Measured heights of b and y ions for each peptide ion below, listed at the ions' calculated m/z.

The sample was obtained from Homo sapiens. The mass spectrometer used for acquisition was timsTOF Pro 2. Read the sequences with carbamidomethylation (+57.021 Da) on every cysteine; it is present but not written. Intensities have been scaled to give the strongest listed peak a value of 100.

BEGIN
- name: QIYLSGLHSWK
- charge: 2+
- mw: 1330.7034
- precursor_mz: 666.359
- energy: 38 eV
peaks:
242.150 / 25 <b2>
333.192 / 34 <y2>
405.213 / 32 <b3>
420.224 / 30 <y3>
557.283 / 43 <y4>
662.351 / 44 <b6>
670.367 / 25 <y5>
727.389 / 88 <y6>
814.421 / 100 <y7>
912.494 / 41 <b8>
927.505 / 18 <y8>
999.526 / 25 <b9>
1090.568 / 43 <y9>
1185.605 / 11 <b10>
1203.652 / 28 <y10>
END

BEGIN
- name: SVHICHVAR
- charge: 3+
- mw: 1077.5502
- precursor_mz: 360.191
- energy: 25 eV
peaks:
246.156 / 35 <y2>
321.661 / 33 <y5^2>
324.167 / 37 <b3>
345.224 / 100 <y3>
378.203 / 48 <y6^2>
437.251 / 34 <b4>
446.732 / 33 <y7^2>
482.283 / 35 <y4>
597.281 / 21 <b5>
642.314 / 59 <y5>
734.340 / 21 <b6>
755.398 / 33 <y6>
END

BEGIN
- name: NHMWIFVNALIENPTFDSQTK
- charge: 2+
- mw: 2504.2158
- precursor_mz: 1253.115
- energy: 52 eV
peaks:
376.219 / 70 <y3>
383.150 / 79 <b3>
463.251 / 100 <y4>
569.229 / 19 <b4>
682.313 / 100 <b5>
725.346 / 47 <y6>
829.381 / 55 <b6>
923.447 / 20 <y8>
928.450 / 57 <b7>
1037.490 / 30 <y9>
1113.530 / 70 <b9>
1226.614 / 43 <b10>
1339.698 / 83 <b11>
1463.738 / 21 <y13>
1577.781 / 77 <y14>
END

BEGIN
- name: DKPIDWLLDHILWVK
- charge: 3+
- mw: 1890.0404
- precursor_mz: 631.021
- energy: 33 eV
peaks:
398.247 / 73 <y6^2>
432.261 / 58 <y3>
545.345 / 82 <y4>
569.293 / 77 <b5>
658.429 / 63 <y5>
661.885 / 83 <y10^2>
673.859 / 88 <b11^2>
719.398 / 8 <y11^2>
730.401 / 100 <b12^2>
755.372 / 62 <b6>
775.940 / 63 <y12^2>
795.488 / 52 <y6>
824.466 / 96 <y13^2>
868.456 / 46 <b7>
910.515 / 43 <y7>
1023.599 / 44 <y8>
1096.567 / 35 <b9>
1136.683 / 45 <y9>
1322.762 / 38 <y10>
1437.789 / 22 <y11>
1550.873 / 74 <y12>
END

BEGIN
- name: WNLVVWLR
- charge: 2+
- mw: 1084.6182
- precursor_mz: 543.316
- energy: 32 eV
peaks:
288.203 / 46 <y2>
301.130 / 43 <b2>
474.282 / 39 <y3>
573.351 / 100 <y4>
672.419 / 12 <y5>
785.503 / 94 <y6>
899.546 / 53 <y7>
END

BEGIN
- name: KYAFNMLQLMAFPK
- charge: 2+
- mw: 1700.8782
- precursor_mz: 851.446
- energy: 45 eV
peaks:
244.166 / 100 <y2>
391.234 / 71 <y3>
462.271 / 56 <y4>
624.314 / 58 <b5>
755.354 / 30 <b6>
834.454 / 55 <y7>
868.439 / 46 <b7>
947.538 / 61 <y8>
996.497 / 25 <b8>
1078.579 / 50 <y9>
1109.581 / 32 <b9>
END

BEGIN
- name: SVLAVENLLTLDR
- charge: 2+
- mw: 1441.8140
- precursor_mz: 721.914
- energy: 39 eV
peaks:
290.146 / 35 <y2>
300.192 / 33 <b3>
371.229 / 73 <b4>
403.230 / 30 <y3>
470.297 / 15 <b5>
504.278 / 32 <y4>
599.340 / 22 <b6>
617.362 / 100 <y5>
713.383 / 34 <b7>
730.446 / 46 <y6>
826.467 / 33 <b8>
844.489 / 57 <y7>
939.551 / 25 <b9>
973.531 / 73 <y8>
1072.600 / 38 <y9>
1143.637 / 83 <y10>
1256.721 / 16 <y11>
END

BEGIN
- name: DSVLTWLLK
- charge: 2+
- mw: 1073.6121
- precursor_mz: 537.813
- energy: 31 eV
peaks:
260.197 / 28 <y2>
302.135 / 26 <b3>
373.281 / 24 <y3>
415.219 / 5 <b4>
516.266 / 42 <b5>
559.360 / 53 <y4>
660.408 / 34 <y5>
773.492 / 12 <y6>
815.430 / 12 <b7>
872.560 / 100 <y7>
959.592 / 6 <y8>
END

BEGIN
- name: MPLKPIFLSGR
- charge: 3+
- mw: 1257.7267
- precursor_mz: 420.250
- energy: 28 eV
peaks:
232.140 / 4 <y2>
319.172 / 42 <y3>
342.185 / 21 <b3>
395.235 / 14 <y7^2>
432.257 / 22 <y4>
459.282 / 30 <y8^2>
470.280 / 10 <b4>
514.304 / 15 <b9^2>
564.350 / 14 <y10^2>
567.332 / 5 <b5>
579.325 / 17 <y5>
680.416 / 14 <b6>
692.409 / 22 <y6>
789.462 / 100 <y7>
827.485 / 17 <b7>
917.557 / 19 <y8>
1030.641 / 14 <y9>
END

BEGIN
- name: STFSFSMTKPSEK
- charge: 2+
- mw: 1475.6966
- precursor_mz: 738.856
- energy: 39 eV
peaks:
276.155 / 54 <y2>
336.155 / 100 <b3>
363.187 / 21 <y3>
423.187 / 16 <b4>
460.240 / 94 <y4>
588.335 / 55 <y5>
657.288 / 27 <b6>
689.383 / 34 <y6>
788.328 / 12 <b7>
820.423 / 57 <y7>
889.376 / 36 <b8>
907.455 / 67 <y8>
1054.524 / 51 <y9>
1141.556 / 56 <y10>
1201.556 / 34 <b11>
1288.624 / 32 <y11>
1330.598 / 11 <b12>
END

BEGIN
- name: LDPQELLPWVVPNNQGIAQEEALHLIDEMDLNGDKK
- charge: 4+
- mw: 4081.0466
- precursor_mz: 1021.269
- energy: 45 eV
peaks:
390.235 / 45 <y3>
454.230 / 69 <b4>
561.299 / 29 <y5>
583.272 / 49 <b5>
674.383 / 51 <y6>
696.356 / 99 <b6>
809.440 / 100 <b7>
820.919 / 30 <y14^2>
906.493 / 30 <b8>
920.451 / 32 <y8>
920.959 / 57 <y16^2>
1085.028 / 46 <y19^2>
1092.572 / 38 <b9>
1141.570 / 29 <y20^2>
1164.520 / 39 <y10>
1170.081 / 42 <y21^2>
1191.641 / 21 <b10>
1290.709 / 24 <b11>
1390.688 / 33 <y12>
1396.680 / 30 <y25^2>
1446.214 / 34 <y26^2>
1615.848 / 32 <b14>
END

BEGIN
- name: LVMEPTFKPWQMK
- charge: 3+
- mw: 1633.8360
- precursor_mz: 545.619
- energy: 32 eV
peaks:
278.153 / 41 <y2>
406.212 / 35 <y3>
522.283 / 41 <b9^2>
533.281 / 38 <y8^2>
570.296 / 50 <b5>
581.807 / 100 <y9^2>
592.291 / 28 <y4>
615.323 / 17 <b10^2>
646.329 / 60 <y10^2>
671.343 / 45 <b6>
689.344 / 96 <y5>
711.849 / 45 <y11^2>
761.383 / 47 <y12^2>
817.439 / 41 <y6>
818.412 / 38 <b7>
964.507 / 25 <y7>
1065.555 / 28 <y8>
1162.608 / 35 <y9>
1291.650 / 9 <y10>
END

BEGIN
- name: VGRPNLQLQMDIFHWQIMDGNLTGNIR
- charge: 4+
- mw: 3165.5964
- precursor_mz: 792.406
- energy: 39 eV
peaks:
262.651 / 3 <b5^2>
313.198 / 26 <b3>
383.222 / 41 <b7^2>
402.246 / 34 <y3>
439.764 / 47 <b8^2>
459.267 / 100 <y4>
503.793 / 46 <b9^2>
524.294 / 18 <b5>
560.315 / 58 <y5>
569.313 / 61 <b10^2>
626.827 / 39 <b11^2>
637.378 / 49 <b6>
673.399 / 41 <y6>
683.369 / 36 <b12^2>
765.437 / 86 <b7>
787.442 / 30 <y7>
825.433 / 40 <b14^2>
844.464 / 10 <y8>
878.521 / 39 <b8>
901.444 / 37 <y15^2>
957.986 / 21 <y16^2>
959.490 / 28 <y9>
982.502 / 66 <b16^2>
1006.579 / 3 <b9>
1015.499 / 32 <y17^2>
1039.044 / 38 <b17^2>
1081.020 / 29 <y18^2>
1090.531 / 18 <y10>
1104.564 / 58 <b18^2>
1145.049 / 17 <y19^2>
1190.588 / 10 <b20^2>
1201.591 / 19 <y20^2>
1203.615 / 25 <y11>
1247.609 / 28 <b21^2>
1252.647 / 14 <b11>
1304.152 / 19 <b22^2>
1496.750 / 3 <b26^2>
1517.753 / 8 <y13>
END